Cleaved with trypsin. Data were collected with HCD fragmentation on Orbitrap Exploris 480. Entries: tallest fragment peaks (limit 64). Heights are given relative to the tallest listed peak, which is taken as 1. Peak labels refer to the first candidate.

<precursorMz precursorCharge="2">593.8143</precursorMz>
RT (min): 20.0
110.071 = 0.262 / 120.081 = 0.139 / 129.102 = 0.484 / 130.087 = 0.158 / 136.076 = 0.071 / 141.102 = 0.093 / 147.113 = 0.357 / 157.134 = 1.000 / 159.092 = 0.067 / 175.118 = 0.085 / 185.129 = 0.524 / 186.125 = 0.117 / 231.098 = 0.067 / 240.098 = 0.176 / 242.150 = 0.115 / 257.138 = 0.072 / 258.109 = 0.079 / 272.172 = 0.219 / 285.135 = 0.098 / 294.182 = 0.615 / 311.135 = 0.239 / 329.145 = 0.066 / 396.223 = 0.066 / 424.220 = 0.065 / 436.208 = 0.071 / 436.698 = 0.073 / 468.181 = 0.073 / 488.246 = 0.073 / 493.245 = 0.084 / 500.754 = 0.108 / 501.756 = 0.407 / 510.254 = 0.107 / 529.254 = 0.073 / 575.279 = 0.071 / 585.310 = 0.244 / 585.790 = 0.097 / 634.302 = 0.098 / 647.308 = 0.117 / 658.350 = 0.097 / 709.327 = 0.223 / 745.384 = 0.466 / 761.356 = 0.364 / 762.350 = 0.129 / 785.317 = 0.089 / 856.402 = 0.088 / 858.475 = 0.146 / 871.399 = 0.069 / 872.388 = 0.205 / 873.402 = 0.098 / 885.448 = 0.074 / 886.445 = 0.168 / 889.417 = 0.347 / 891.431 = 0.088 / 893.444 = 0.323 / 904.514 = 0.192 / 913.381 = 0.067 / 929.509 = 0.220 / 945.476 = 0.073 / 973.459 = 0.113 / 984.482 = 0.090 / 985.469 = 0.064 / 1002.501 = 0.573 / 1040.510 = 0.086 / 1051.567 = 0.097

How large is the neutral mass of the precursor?
Mass (neutral) 1185.614 Da, computed as (m/z − 1.00728) × 2.

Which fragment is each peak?
147.11 = y1 | 294.18 = y2 | 510.25 = y4 | 647.31 = y5 | 761.36 = y6 | 889.42 = y7 | 1002.50 = y8 | 501.76 = y8++ | 185.13 = b2 | 893.44 = b8 | 1040.51 = b9 | 129.10 = y1-H2O | 130.09 = y1-NH3 | 871.40 = y7-H2O | 872.39 = y7-NH3 | 436.21 = y7-H2O++ | 436.70 = y7-NH3++ | 984.48 = y8-H2O | 985.47 = y8-NH3 | 493.25 = y8-NH3++ | 157.13 = a2 | 585.31 = precursor-NH3++ | 242.15 = int. LQ | 468.18 = int. NHTD | 110.07 = immonium H | 120.08 = immonium F

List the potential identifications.
AILQNHTDFK
Match confidence: 0.99

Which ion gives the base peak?
The ion a2 accounts for m/z 157.134: the first 2 residues (AI), charge 1+, minus CO.